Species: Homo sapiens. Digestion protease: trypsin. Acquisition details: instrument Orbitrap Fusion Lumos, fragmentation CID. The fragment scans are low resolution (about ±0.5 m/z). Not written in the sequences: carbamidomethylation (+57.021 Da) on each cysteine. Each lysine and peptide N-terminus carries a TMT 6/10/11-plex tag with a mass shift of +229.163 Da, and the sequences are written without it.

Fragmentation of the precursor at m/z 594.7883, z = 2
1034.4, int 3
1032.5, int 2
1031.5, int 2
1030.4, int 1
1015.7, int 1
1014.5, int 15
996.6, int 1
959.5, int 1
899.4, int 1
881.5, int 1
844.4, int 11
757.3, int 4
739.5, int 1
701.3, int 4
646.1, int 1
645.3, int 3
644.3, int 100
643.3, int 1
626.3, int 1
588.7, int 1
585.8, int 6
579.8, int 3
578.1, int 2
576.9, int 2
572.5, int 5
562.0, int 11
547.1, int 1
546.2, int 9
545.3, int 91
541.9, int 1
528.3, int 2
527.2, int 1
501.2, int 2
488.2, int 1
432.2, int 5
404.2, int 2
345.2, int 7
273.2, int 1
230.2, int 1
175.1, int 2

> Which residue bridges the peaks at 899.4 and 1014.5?
Subtraction gives 115.1, which matches the residue mass of aspartate (D) (115.0).

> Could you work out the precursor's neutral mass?
1187.562 Da, calculated as (m/z − 1.00728) × 2.

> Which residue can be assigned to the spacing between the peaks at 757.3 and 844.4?
The gap equals 87.1 and corresponds to serine (S), which has a residue mass of 87.0.

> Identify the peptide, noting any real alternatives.
DSPDGPTDR
Match confidence: near certain, 99%

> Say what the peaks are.
175.1 (y1) | 345.2 (b1) | 404.2 (a2) | 432.2 (b2) | 545.3 (y5) | 546.2 (y5 isotope) | 585.8 (precursor-H2O²⁺) | 644.3 (b4) | 645.3 (b4 isotope) | 701.3 (b5) | 757.3 (y7) | 844.4 (y8) | 899.4 (b7) | 1014.5 (b8) | 1015.7 (b8 isotope)